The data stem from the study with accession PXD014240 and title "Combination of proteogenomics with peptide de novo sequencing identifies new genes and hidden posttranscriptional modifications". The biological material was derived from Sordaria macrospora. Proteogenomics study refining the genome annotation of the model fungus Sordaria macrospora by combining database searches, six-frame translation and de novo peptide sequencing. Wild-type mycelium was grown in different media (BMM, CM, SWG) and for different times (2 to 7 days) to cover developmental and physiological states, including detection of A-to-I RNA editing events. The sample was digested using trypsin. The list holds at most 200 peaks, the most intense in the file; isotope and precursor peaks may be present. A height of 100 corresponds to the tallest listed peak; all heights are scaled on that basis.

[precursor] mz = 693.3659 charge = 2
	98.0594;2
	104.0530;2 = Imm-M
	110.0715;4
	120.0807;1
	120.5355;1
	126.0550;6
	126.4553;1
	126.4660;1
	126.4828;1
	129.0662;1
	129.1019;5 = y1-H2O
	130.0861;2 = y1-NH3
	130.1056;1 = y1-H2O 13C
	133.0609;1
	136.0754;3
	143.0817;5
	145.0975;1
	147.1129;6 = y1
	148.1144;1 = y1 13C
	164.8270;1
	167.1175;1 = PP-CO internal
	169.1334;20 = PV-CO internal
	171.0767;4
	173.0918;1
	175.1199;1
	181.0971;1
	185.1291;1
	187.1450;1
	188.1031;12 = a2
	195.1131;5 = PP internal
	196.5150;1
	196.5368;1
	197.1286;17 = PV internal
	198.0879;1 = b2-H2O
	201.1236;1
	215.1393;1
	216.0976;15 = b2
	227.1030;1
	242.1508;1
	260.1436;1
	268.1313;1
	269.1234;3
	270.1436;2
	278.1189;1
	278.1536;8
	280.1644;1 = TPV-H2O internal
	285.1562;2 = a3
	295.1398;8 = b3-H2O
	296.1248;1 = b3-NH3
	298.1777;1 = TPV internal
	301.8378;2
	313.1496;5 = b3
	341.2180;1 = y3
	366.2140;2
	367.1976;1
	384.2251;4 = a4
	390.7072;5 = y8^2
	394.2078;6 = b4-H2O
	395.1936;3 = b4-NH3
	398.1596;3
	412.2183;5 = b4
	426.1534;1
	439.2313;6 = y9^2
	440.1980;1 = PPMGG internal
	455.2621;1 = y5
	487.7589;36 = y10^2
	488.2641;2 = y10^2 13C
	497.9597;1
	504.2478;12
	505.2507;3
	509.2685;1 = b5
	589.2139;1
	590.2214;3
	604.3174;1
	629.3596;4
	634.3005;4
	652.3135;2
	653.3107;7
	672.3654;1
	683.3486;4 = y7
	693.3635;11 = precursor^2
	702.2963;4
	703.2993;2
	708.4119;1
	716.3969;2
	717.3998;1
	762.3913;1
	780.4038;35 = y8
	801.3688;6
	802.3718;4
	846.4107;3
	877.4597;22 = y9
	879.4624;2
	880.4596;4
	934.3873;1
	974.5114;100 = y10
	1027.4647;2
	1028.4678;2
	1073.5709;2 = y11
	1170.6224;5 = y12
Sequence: NTPVPPPPMGGPPK, 0.99
Modified residues: none
Chemical formula: C63H100N16O17S
Monoisotopic mass: 1384.7173 Da
Precursor mass error: -0.0 ppm
Bond coverage: 9 of 13
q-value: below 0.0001